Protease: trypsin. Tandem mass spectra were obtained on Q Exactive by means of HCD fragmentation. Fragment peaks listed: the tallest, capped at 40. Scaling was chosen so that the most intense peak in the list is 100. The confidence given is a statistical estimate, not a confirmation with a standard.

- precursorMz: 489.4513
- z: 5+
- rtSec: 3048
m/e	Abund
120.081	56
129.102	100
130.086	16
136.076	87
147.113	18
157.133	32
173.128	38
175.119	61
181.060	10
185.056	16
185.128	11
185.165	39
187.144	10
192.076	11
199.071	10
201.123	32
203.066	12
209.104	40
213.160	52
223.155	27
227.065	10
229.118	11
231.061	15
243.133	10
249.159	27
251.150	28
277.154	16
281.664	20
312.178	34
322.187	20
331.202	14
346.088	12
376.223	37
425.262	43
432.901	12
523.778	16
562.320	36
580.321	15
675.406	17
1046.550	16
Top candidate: VLYLEDDDIAHIANGELHIHR
Certainty: 99%
Modified residues: none
Calculated monoisotopic mass: 2442.2292 Da
Error: -3.7 ppm
Share of listed intensity explained: 72%
Backbone bonds with an ion: 10 of 20
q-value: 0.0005
Neutral mass: 2442.220 Da
Stretches of unproven order: V1-L2, L4-A10, A13-E16
Matched peaks: Imm-Y 136.076, internal IA-CO 157.133, y1 175.119, internal IA 185.128, a2 185.165, internal DI-CO 201.123, internal DD-CO 203.066, internal AH 209.104, b2 213.160, internal HI-CO 223.155, internal DI 229.118, internal DD 231.061, internal LE 243.133, internal LY-CO 249.159, internal HI 251.150, internal LY 277.154, y4(2+) 281.664, y2 312.178, internal IAH 322.187, internal DDD 346.088, b3 376.223, y3 425.262, y11(3+) 432.901, y9(2+) 523.778, y4 562.320, y10(2+) 580.321, y5 675.406, y9 1046.550